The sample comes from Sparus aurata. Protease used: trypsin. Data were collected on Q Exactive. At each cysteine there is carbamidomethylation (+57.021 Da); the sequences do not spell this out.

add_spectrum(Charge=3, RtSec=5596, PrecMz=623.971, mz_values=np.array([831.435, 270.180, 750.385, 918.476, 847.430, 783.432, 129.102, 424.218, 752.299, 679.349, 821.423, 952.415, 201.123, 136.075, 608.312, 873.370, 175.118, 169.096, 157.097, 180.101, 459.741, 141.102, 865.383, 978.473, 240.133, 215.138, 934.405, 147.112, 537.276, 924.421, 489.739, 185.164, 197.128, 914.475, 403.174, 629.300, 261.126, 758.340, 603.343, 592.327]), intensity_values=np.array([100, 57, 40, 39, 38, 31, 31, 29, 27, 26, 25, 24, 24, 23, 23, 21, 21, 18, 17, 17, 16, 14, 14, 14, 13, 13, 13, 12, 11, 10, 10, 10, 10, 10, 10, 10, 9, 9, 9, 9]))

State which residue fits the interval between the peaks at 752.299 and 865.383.
The gap amounts to 113.084; the matching residue is leucine or isoleucine (L/I) at residue mass 113.084.

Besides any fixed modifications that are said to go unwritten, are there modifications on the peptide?
Yes, the peptide has deamidation on N3.

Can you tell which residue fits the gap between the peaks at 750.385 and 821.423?
A residue mass of 71.037, that of alanine (A), matches the observed gap of 71.038.

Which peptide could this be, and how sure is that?
MRN[Deamidated]GYELSPAAAANFTR (prob. 0.95)

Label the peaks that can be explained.
175.12 = y1, 537.28 = y4, 608.31 = y5, 679.35 = y6, 750.39 = y7, 821.42 = y8, 918.48 = y9, 459.74 = y9 2+, 403.17 = b3, 752.30 = b6, 865.38 = b7, 952.42 = b8, 934.41 = b8-H2O, 924.42 = a8, 240.13 = internal PAA, 136.08 = imm. Y

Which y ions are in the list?
y1, y4, y5, y6, y7, y8 and y9.